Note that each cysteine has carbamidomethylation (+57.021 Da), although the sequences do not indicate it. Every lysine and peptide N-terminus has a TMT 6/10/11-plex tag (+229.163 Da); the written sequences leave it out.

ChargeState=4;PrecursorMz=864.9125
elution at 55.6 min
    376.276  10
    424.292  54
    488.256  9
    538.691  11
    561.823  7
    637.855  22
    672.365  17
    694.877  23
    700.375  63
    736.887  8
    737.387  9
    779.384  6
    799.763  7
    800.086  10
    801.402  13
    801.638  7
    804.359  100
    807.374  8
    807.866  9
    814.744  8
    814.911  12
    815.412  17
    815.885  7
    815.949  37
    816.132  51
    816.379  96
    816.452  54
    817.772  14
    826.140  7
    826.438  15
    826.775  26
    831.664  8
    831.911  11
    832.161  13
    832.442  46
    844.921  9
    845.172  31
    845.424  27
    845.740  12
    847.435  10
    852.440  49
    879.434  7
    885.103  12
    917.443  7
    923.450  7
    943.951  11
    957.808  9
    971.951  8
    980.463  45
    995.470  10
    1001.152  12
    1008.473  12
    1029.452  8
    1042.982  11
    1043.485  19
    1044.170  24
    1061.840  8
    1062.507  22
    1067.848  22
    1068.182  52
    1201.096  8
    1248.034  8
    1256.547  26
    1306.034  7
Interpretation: EESNDIKS[Phospho]EEENDYNCDNKK
Assignment confidence: secure
PTMs: phosphorylation on S8
Elemental formula: C129[13C]16H231N32[15N]4O56PS
Calculated mass: 3455.6211 Da
Precursor mass error: -0.1 ppm
Backbone bonds with an ion: 14 of 19
Source protein: WW domain-containing protein (PF3D7_1111200, Q8IIQ0)
Position in protein: 130-149
Organism: Plasmodium falciparum
Neutral mass: 3455.621 Da
Assignments:
y1	376.276
y3++	424.292
b2	488.256
y5++	561.823
b7++	637.855
b8-H3PO4++	672.365
y7++	700.375
b9-H3PO4++	736.887
b9-H3PO4++ iso1	737.387
b10-H3PO4++	801.402
b5	804.359
y9++	814.911
y9++ iso1	815.412
y10++	879.434
y15+++	885.103
b6	917.443
y16+++	923.450
y11++	943.951
b13-H3PO4++	980.463
y12++	1008.473
b13++	1029.452
y13-H3PO4++	1042.982
y13-H3PO4++ iso1	1043.485
b16++	1248.034
b17-H3PO4++	1256.547

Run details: The biological material was derived from Plasmodium falciparum 3D7. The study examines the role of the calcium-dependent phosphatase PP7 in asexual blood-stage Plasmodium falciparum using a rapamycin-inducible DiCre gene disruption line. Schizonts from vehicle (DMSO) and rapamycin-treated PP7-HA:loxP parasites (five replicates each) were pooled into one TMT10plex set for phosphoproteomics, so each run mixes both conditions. Protein cleavage by trypsin. The spectra come from Orbitrap Eclipse, and fragmentation was by CID.